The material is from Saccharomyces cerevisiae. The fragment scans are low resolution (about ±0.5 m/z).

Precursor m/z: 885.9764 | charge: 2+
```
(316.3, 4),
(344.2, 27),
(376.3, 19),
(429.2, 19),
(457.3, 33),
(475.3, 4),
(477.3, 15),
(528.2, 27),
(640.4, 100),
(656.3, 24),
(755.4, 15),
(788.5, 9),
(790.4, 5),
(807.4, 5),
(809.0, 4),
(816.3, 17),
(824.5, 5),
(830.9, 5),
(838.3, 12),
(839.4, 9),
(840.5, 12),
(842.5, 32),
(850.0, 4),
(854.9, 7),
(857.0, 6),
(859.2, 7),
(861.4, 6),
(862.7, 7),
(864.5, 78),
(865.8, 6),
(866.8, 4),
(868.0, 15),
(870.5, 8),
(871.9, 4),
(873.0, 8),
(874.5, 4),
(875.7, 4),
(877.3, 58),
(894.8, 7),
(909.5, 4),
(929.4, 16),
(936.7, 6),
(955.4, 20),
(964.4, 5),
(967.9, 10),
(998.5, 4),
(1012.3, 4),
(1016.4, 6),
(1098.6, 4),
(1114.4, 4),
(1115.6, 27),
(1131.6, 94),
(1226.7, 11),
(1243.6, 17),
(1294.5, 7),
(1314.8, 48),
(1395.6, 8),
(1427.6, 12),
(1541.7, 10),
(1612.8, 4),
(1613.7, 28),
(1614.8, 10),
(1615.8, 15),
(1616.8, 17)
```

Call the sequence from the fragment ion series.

Precursor m/z 885.9764, charge 2+, neutral mass 1769.938 Da.

y series, read from the C-terminus, beginning at water plus a proton (19.018):
y1 376.3: +357.3 = K(+229.16)
y2 477.3: +101.0 = T
y3 640.4: +163.1 = Y
y4 755.4: +115.0 = D
y5 842.5: +87.1 = S
y6 955.4: +112.9 = L/I
y7 1115.6: +160.2 = C(+57.02)
y8 1243.6: +128.0 = Q
y9 1314.8: +71.2 = A
y10 1427.6: +112.8 = L/I
From the end of the y ladder to the whole peptide (MH+): 343.3 = N with the terminal +229.16

For the b series, read from the N-terminus and start from a proton (1.007):
b1 344.2: +343.2 = N with the terminal +229.16
b2 457.3: +113.1 = L/I
b3 528.2: +70.9 = A
b4 656.3: +128.1 = Q
b5 816.3: +160.0 = C(+57.02)
b6 929.4: +113.1 = L/I
b7 1016.4: +87.0 = S
b8 1131.6: +115.2 = D
b9 1294.5: +162.9 = Y
b10 1395.6: +101.1 = T
How far from the last b ion to MH+ minus water? 357.3 = K(+229.16)

Peptide: [+229.1629]-NIAQC[+57.0215]LSDYTK[+229.1629] | calculated mass: 1769.939 Da. The ladders do not distinguish L from I.

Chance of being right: 99%
Identified fragments:
y3: 640.4
b8: 1131.6
precursor-H2O++: 877.3
y9: 1314.8
b2: 457.3
y5: 842.5
b1: 344.2
y7: 1115.6
b3: 528.2
b4: 656.3
y6: 955.4
a2: 429.2
y1: 376.3
b5: 816.3
y8: 1243.6
b6: 929.4
y2: 477.3
y4: 755.4
y10: 1427.6
b10: 1395.6
b9: 1294.5
b7: 1016.4
y5-H2O: 824.5
a1: 316.3
y7-NH3: 1098.6
b8-NH3: 1114.4
b7-H2O: 998.5